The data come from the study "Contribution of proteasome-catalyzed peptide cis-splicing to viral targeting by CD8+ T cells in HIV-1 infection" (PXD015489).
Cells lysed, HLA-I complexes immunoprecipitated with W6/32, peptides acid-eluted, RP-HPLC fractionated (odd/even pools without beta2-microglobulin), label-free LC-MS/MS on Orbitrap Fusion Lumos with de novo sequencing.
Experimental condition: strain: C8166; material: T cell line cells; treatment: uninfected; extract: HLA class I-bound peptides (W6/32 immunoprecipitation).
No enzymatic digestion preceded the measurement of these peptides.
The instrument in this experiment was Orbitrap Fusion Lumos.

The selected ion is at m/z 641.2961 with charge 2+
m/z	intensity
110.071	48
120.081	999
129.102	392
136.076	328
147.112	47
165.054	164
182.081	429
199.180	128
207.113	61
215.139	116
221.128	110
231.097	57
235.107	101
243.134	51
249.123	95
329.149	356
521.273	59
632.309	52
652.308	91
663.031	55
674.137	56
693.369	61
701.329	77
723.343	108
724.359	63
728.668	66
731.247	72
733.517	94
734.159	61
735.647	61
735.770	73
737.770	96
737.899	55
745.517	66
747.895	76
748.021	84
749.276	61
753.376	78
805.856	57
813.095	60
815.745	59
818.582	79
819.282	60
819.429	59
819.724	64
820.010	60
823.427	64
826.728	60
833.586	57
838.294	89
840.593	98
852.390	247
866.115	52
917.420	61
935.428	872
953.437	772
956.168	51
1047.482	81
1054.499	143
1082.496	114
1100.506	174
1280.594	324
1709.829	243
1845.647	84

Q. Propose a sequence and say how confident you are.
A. FSSKAMAETFY, confident

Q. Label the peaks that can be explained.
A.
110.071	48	none
120.081	999	Imm-F
129.102	392	none
136.076	328	Imm-Y
147.112	47	none
165.054	164	none
182.081	429	y1
199.180	128	none
207.113	61	a2
215.139	116	none
221.128	110	int(TF-CO)
231.097	57	int(ET)
235.107	101	b2
243.134	51	none
249.123	95	int(TF)
329.149	356	y2
521.273	59	b5
632.309	52	none
652.308	91	b6
663.031	55	none
674.137	56	none
693.369	61	none
701.329	77	none
723.343	108	b7
724.359	63	none
728.668	66	none
731.247	72	none
733.517	94	none
734.159	61	none
735.647	61	none
735.770	73	none
737.770	96	none
737.899	55	none
745.517	66	none
747.895	76	none
748.021	84	none
749.276	61	none
753.376	78	none
805.856	57	none
813.095	60	none
815.745	59	none
818.582	79	none
819.282	60	none
819.429	59	none
819.724	64	none
820.010	60	none
823.427	64	none
826.728	60	none
833.586	57	none
838.294	89	none
840.593	98	none
852.390	247	b8
866.115	52	none
917.420	61	none
935.428	872	b9-H2O
953.437	772	b9
956.168	51	none
1047.482	81	y9
1054.499	143	none
1082.496	114	b10-H2O
1100.506	174	b10
1280.594	324	none
1709.829	243	none
1845.647	84	none